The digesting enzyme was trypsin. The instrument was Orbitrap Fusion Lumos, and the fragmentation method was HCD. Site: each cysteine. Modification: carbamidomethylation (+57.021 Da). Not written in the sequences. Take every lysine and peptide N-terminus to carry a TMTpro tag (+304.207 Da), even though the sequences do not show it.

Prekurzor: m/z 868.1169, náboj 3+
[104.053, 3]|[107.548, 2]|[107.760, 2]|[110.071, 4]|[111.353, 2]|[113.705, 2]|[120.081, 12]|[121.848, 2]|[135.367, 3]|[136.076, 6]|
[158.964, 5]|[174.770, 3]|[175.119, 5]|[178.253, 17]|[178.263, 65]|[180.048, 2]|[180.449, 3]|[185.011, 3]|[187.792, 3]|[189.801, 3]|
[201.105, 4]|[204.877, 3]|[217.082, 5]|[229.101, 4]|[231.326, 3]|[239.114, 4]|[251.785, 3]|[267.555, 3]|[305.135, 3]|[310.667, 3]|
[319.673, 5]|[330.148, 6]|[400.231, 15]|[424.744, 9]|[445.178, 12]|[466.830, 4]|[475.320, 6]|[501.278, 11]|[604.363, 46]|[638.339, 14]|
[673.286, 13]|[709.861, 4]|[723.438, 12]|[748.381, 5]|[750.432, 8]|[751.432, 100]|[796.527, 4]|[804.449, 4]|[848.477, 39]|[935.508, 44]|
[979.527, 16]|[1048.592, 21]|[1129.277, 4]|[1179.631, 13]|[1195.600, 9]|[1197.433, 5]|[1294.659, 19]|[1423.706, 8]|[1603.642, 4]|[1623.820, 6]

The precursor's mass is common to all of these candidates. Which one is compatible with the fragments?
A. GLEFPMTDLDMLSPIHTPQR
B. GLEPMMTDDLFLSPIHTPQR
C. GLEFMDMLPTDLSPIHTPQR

A, namely GLEFPMTDLDMLSPIHTPQR.

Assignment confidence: 99%
Matched peaks: immonium M 104.053, immonium H 110.071, immonium F 120.081, y1 175.119, internal PM-CO 201.105, internal TD 217.082, internal PM 229.101, internal HT 239.114, y5-H2O(2+) 310.667, y5(2+) 319.673, internal PMT 330.148, y3 400.231, y7(2+) 424.744, internal PMTD 445.178, b2 475.320, y4 501.278, b3 604.363, y5 638.339, internal PMTDLD 673.286, a4 723.438, b4 751.432, y8 935.508, b6 979.527, y9 1048.592, y10 1179.631, b8 1195.600, y11 1294.659, b10 1423.706, y14 1623.820